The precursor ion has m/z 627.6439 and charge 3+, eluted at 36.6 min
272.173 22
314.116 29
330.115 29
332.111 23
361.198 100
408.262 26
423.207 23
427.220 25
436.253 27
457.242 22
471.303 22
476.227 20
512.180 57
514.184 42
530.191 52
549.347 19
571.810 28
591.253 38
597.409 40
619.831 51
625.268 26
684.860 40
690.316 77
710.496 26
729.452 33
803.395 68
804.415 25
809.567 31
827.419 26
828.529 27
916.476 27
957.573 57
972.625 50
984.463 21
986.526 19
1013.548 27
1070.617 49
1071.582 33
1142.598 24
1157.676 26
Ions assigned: y2 at 361.198, y5 at 690.316, y6 at 803.395, b5-H2O at 512.180, b5 at 530.191, y11++ at 619.831, y4 at 591.253, b3 at 314.116, y8 at 1013.548, y7 at 916.476, internal PAGPI at 436.253, b6-H2O at 625.268, internal DTIP at 427.220, y3 at 476.227
Proposed sequence: [-17.0265]-QAMDTIPAGPIIVDDWR, probability 99%
Elemental formula: C84H129N21O26S; Monoisotopic mass: 1879.9138 Da; Explained intensity: 44%; Bonds covered: 10 of 16; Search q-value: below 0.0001; Observed mass: 1879.910 Da

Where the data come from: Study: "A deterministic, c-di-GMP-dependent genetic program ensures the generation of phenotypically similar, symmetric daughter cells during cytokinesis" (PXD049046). Organism of origin: Myxococcus xanthus. Sample details: material: cells; treatment: biotin 100 µM and cephalexin 35 µg/ml; time: 4 h; medium: 1% CTT liquid medium; extract: streptavidin enrichment of biotinylated proteins, on-bead tryptic digest. For digestion, trypsin was used. The instrument was Orbitrap Exploris 480, and the fragmentation method was HCD.